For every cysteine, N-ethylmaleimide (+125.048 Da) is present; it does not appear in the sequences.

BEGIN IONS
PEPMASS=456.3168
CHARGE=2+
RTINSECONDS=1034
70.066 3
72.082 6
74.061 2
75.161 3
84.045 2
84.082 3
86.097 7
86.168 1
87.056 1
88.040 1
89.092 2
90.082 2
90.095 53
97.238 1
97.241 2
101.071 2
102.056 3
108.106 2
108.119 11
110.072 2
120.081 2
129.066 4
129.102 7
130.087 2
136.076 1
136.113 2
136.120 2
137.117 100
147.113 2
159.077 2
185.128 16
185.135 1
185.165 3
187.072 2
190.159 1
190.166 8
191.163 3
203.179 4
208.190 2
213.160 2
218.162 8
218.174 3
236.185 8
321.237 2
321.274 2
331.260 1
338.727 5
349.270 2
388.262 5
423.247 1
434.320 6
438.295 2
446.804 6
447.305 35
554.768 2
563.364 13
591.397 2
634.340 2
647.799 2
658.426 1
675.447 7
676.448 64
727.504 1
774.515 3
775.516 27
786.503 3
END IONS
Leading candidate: K[Label:13C(6)15N(2)]VIELK[Label:13C(6)15N(2)]R[Label:13C(6)15N(4)], 0.99
PTMs: a heavy SILAC label on K1, a heavy SILAC label on K6 and a heavy SILAC label on R7
Formula: C22[13C]18H76N4[15N]8O10
Cleavages seen: 6 of 6
Protein: Chaperonin containing TCP1 subunit 6 (CCT6, Q9VXQ5)
Species: Drosophila melanogaster
Measured neutral mass: 910.619 Da
Order not fixed by the main ion series: none
Marked peaks:
imm(V) 72.082
imm(E-H2O) 84.045
imm(L/I) 86.097
imm(E) 102.056
y1 185.128
int VI-CO 185.165
a2 208.190
int VI 213.160
b2-H2O 218.174
b2 236.185
y2 321.237
a3 321.274
b3-H2O 331.260
y5 2+ 338.727
b3 349.270
y6 2+ 388.262
y3 434.320
y4 563.364
b5 591.397
y5 676.448
b6 727.504
y6 775.516

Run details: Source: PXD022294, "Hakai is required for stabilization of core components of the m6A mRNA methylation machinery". The material is from Drosophila melanogaster. The sample: strain: S2R+; material: cells; silac mix: Hakai knockdown (heavy) vs lacZ control knockdown (light), forward. Digestion: trypsin. Precursors were fragmented using HCD; instrument: Q Exactive Plus.